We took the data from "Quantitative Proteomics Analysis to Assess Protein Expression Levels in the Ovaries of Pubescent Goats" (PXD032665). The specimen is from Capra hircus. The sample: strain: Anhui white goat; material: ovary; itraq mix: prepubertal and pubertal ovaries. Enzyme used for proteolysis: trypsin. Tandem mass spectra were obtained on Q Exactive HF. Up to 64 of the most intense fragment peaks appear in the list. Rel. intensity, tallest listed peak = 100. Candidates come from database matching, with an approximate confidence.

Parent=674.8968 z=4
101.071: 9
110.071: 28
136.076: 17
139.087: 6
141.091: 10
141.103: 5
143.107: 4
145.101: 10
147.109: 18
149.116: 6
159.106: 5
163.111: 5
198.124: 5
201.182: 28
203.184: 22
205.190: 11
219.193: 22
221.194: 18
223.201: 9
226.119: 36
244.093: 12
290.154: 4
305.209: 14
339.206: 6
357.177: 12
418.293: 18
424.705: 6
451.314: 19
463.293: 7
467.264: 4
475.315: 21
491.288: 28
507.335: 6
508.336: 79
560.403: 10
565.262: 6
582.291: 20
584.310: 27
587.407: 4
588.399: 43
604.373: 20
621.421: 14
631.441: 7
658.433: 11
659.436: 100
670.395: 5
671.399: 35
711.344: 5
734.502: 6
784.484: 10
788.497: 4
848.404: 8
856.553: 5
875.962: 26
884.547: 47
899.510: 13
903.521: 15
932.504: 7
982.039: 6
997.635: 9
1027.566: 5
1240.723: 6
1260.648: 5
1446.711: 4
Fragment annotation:
451.314  y1
508.336  y2
621.421  y3
734.502  y4
491.288  b1
604.373  b2
788.497  b4
903.521  b5
875.962  b12++
584.310  b12+++
932.504  b13++
982.039  b14++
463.293  a1
670.395  parent-H2O++++
110.071  imm H
Peptide matches:
#1 (+304.21)-WLAIDHENVRPDIVLLGK(+304.21) (confidence 99%)
Monoisotopic mass: 2695.5635 Da
Precursor mass error: -2.0 ppm
Precursor neutral mass: 2695.558 Da
Residues the ladder does not order: A3-I4, H6-D12
Another precursor seems to contribute: (+304.21)-LGLAPQIQDLYGK(+304.21) (3+), giving b2 475.315, b3 588.399, b4 659.436, y3 671.399, y4 784.484, b6 884.547, y5 899.510, b7 997.635, y6 1027.566, b9 1240.723